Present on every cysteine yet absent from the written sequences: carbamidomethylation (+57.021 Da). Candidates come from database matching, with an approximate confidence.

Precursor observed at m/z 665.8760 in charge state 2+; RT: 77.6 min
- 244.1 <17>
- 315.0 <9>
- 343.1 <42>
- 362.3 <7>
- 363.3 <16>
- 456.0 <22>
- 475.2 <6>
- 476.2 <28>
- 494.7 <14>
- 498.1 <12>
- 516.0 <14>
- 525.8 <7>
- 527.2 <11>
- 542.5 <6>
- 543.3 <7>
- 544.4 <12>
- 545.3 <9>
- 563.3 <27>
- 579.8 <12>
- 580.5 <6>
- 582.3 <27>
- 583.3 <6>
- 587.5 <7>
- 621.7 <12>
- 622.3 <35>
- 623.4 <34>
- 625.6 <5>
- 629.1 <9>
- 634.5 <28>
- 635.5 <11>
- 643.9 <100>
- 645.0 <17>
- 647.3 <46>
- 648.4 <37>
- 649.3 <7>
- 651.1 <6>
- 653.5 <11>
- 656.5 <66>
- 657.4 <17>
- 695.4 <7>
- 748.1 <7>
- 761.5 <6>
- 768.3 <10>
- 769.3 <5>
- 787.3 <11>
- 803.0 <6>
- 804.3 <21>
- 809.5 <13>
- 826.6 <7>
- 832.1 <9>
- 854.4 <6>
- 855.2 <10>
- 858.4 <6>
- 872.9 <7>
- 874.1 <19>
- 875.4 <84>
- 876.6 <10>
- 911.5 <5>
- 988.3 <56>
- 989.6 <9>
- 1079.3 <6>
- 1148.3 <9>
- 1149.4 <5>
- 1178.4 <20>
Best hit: QPHLSLQQFVK(+6.02)
ID confidence: 45%
Could also be: something else, 55%
Measured neutral mass: 1329.737 Da
Fragment annotation: 656.5 precursor-H2O++; 476.2 b4; 563.3 b5; 804.3 b7; 1178.4 b10; 363.3 b3; 787.3 b7-NH3; 527.2 y4; 855.2 y7; 768.3 y6; 1079.3 b9; 769.3 y6 isotope

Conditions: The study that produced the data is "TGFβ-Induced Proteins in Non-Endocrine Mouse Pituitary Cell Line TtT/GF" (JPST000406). The biological material was derived from Mus musculus. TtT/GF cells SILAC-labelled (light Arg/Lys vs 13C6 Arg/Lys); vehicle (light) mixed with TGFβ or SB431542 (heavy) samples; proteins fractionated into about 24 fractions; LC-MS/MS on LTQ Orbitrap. Conditions of this sample: strain: TtT/GF; material: cultured cells; silac mix: vehicle (light) and TGFβ (heavy); fraction: fraction 8. Cleavage enzyme: trypsin. MS instrument: LTQ Orbitrap. Fragment tolerance: 0.5 m/z.